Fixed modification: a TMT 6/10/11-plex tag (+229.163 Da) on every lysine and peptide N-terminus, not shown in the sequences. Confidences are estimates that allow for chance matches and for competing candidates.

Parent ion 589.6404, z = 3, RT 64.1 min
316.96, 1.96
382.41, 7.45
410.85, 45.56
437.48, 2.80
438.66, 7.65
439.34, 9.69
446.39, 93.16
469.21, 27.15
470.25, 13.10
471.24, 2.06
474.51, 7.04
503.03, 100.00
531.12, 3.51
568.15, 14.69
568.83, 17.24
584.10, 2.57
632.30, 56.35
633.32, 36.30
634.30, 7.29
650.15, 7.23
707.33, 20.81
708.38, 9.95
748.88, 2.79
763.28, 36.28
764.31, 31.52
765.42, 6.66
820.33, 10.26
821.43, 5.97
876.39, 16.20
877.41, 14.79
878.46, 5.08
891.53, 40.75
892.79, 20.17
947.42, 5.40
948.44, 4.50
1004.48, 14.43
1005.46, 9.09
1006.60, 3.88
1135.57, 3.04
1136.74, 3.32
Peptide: GSFGELALMYNT(-h2o)PR - less likely, 35%
Assignments: 410.85 [b_6^2+], 438.66 [y_7^2+], 446.39 [b_7^2+], 469.21 [y_4], 503.03 [b_8^2+], 568.15 [b_9^2+], 632.30 [y_5], 707.33 [b_5], 708.38 [b_5 isotope], 763.28 [y_6], 820.33 [b_6], 821.43 [b_6 isotope], 876.39 [y_7], 891.53 [b_7], 947.42 [y_8], 1004.48 [b_8], 1005.46 [b_8 isotope], 1135.57 [b_9]

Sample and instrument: The sample comes from Homo sapiens. Sample conditions: material: nuclear lysate; extract: streptavidin enrichment of biotin-tagged chromatin proteins. Proteolysis was carried out with trypsin. Fragment spectra were generated by CID and measured on LTQ Orbitrap. Fragment tolerance: 0.5 m/z.